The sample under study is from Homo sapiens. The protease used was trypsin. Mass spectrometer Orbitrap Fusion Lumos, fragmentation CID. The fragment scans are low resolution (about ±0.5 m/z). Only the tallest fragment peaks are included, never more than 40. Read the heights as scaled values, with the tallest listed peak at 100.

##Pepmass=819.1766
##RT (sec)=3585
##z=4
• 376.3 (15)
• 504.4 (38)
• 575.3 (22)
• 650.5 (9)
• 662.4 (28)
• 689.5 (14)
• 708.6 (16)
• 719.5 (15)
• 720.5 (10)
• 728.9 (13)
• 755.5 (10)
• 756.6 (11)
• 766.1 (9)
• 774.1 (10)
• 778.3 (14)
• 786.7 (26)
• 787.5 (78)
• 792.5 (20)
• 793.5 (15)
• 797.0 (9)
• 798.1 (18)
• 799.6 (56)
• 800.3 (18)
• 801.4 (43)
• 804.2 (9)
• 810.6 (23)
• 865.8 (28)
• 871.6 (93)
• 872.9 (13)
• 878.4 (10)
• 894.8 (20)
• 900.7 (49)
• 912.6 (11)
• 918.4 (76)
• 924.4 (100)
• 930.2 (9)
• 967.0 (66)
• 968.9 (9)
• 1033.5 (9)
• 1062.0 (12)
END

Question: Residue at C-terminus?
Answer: The residue is lysine (K).

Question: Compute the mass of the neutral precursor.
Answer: First m/z − 1.00728, then × 4: 3272.677 Da.

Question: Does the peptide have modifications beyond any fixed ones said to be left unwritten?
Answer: Yes. To report: a TMT 6/10/11-plex tag on the N-terminus, oxidation on M2, a TMT 6/10/11-plex tag on K7 and a TMT 6/10/11-plex tag on K24.

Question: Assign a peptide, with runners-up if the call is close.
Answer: (tmt)-GM(ox)LHEEK(tmt)PGEQILEGGSESESAQK(tmt)
Match confidence: 98%

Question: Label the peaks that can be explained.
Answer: y1 = 376.3 | y2 = 504.4 | y3 = 575.3 | b7^2 = 650.5 | y4 = 662.4 | b15^3 = 708.6 | b17^3 = 756.6 | y18^3 = 778.3 | b18^3 = 799.6 | b20^3 = 871.6 | y6 = 878.4 | b21^3 = 900.7 | b12^2 = 912.6 | b22^3 or b6-H2O = 924.4 | b23^3 = 967.0 | b13^2 = 968.9 | b14^2 = 1033.5 | b15^2 = 1062.0

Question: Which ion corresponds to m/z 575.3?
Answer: Ion y3 is the peak at m/z 575.3: the last 3 residues (AQK), charge 1+.

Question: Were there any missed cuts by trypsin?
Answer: The peptide contains none.